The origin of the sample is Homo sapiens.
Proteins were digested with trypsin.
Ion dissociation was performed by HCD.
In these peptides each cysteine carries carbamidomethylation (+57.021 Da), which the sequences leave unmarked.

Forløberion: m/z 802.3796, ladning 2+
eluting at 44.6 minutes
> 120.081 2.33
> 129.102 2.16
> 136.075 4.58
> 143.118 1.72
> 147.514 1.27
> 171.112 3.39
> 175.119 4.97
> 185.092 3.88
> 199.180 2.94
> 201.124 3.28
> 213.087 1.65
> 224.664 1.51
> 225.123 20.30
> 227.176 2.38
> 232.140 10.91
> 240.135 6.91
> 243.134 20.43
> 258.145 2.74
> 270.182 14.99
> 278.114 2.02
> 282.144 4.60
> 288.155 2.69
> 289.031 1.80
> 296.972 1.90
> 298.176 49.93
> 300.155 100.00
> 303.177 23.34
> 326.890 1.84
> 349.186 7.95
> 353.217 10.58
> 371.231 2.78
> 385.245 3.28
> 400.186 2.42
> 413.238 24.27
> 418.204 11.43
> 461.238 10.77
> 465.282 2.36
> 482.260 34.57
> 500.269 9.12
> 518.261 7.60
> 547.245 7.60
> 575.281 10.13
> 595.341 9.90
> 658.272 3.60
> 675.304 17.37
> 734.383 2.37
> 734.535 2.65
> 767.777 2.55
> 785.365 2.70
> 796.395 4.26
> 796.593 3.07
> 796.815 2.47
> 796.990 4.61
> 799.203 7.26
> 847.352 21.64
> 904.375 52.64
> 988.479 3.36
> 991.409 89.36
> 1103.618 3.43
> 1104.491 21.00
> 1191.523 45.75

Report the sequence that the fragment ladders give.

Precursor neutral mass is 1602.745 Da (m/z 802.3796, charge state 2+).

The y ions, taken from the C-terminus, build up from water plus a proton (19.018):
y1 175.119: +156.101 = R
y2 232.140: +57.021 = G
y3 303.177: +71.037 = A
y4 418.204: +115.027 = D
y5 547.245: +129.041 = E
y6 675.304: +128.059 = Q
y8 847.352: +172.048 = maybe D + G; order not shown
y9 904.375: +57.023 = G
y10 991.409: +87.034 = S
y11 1104.491: +113.082 = L/I
y12 1191.523: +87.032 = S
From the last y ion to the whole peptide (MH+): 412.23 = a gap that this step does not resolve

Start at 1.007 (a proton) and follow the b series from the N-terminus:
b2 243.134: +242.127 = maybe E + L/I, or K + N; order not shown
b3 300.155: +57.021 = G
b4 413.238: +113.083 = L/I
b5 500.269: +87.031 = S

Together the steps give (242.127 Da)GLSLSG(172.048 Da)QEDAGR, with each open stretch written as its mass. I and L are not distinguished.

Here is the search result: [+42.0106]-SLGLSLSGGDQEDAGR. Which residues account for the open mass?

242.127: [+42.0106]-SL, 242.127 by calculation
172.048: GD, 172.048 by calculation
Its calculated mass is 1602.749 Da, and the precursor gives 1602.745.

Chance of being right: 99%
Interpreted peaks: 143.118 = int(LG-CO), 171.112 = int(LG), 175.119 = y(1), 201.124 = int(LS), 225.123 = b(2)-H2O, 232.140 = y(2), 240.135 = int(GLS-H2O), 243.134 = b(2), 258.145 = int(GLS), 282.144 = b(3)-H2O, 288.155 = int(SLS), 300.155 = b(3), 303.177 = y(3), 371.231 = int(LGLS), 385.245 = a(4), 413.238 = b(4), 418.204 = y(4), 482.260 = b(5)-H2O, 500.269 = b(5), 547.245 = y(5), 595.341 = b(6)-H2O, 658.272 = y(6)-NH3, 675.304 = y(6), 847.352 = y(8), 904.375 = y(9), 991.409 = y(10), 1104.491 = y(11), 1191.523 = y(12)